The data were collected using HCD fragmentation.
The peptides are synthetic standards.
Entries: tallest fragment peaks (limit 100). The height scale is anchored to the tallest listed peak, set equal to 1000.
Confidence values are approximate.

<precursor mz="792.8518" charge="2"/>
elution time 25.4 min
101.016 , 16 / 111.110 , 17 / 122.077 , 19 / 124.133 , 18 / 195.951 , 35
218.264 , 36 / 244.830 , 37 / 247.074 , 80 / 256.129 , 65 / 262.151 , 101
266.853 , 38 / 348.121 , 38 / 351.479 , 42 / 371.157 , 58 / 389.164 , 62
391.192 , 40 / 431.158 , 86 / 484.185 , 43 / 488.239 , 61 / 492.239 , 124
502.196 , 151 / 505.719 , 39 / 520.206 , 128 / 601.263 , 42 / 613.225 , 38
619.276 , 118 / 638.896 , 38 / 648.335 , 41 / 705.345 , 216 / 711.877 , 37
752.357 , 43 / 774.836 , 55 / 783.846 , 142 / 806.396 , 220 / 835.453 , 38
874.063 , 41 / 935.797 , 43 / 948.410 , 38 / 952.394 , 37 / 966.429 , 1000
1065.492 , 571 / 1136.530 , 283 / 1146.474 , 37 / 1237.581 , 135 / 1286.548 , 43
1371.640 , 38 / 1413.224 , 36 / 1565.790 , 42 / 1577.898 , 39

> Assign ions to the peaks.
262.15,y2 +SR
391.19,y3 +E
492.24,y4 +T
648.34,y6 +GV
705.35,y7 +G
806.40,y8 +T
966.43,y9 +C[Carbamidomethyl]
1065.49,y10 +V
1136.53,y11 +A
1237.58,y12 +T
247.07,b2 +MD
348.12,b3 +T
520.21,b5 +TA
619.28,b6 +V
948.41,y9-18
431.16,b4-18
502.20,b5-18
601.26,b6-18
783.85,precursor-18^2
389.16,internal DTTA

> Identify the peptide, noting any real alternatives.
{"MDTTAVC[Carbamidomethyl]TGGVTESR": "99%"}

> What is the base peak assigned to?
m/z 966.429, ion y9, the last 9 residues (CTGGVTESR), charge 1+.

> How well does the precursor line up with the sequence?
Calculated m/z: 792.8533; error: -1.8 ppm.

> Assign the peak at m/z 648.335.
What appears at m/z 648.335 is y6, namely the last 6 residues (GVTESR), charge 1+.

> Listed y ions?
y2, y3, y4, y6, y7, y8, y9, y10, y11 and y12.